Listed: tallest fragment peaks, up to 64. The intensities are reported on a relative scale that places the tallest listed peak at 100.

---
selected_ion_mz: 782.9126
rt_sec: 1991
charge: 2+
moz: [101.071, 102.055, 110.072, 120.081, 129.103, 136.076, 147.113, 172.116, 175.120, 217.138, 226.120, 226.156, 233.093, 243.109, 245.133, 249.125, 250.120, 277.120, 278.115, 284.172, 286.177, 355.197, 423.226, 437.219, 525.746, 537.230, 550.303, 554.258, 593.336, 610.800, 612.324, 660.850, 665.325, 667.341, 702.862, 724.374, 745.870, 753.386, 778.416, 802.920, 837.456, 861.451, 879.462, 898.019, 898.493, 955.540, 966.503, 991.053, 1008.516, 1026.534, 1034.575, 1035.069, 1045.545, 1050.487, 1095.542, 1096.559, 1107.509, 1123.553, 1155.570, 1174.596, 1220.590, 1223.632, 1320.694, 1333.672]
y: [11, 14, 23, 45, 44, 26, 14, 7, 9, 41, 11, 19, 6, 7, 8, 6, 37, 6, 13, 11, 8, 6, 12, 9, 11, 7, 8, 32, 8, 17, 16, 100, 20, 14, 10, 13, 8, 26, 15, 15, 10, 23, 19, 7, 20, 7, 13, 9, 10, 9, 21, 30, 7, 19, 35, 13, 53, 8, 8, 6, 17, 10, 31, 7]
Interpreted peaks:
102.055  imm E
120.081  imm F
129.103  y1-H2O
147.113  y1
217.138  a2
245.133  b2
355.197  internal-PKE
423.226  y3
593.336  y5
612.324  y10++
660.850  y11++
724.374  y6
837.456  y7
966.503  y8
1095.542  y9
1223.632  y10
1320.694  y11
Candidate peptides: {"MIPKEEIMGIFEK": 0.99}
Modified residues: none | Elemental formula: C71H117N15O20S2 | Explained intensity: 38% | Bonds covered: 9 of 12 | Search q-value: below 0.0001 | Organism: Methanococcus maripaludis | Measured neutral mass: 1563.811 Da | Order taken from the database: M1-I2, G9-I10, F11-E12

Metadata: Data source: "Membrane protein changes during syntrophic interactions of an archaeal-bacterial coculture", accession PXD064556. Species listed for the study: Nitratidesulfovibrio vulgaris str. Hildenborough and Methanococcus maripaludis S2. Experimental condition: material: whole cells; medium: CCMA medium, anaerobic, 37 °C; time: stationary phase. enzyme=trypsin. The fragmentation method was HCD, and the measurements were made on Orbitrap Exploris 480.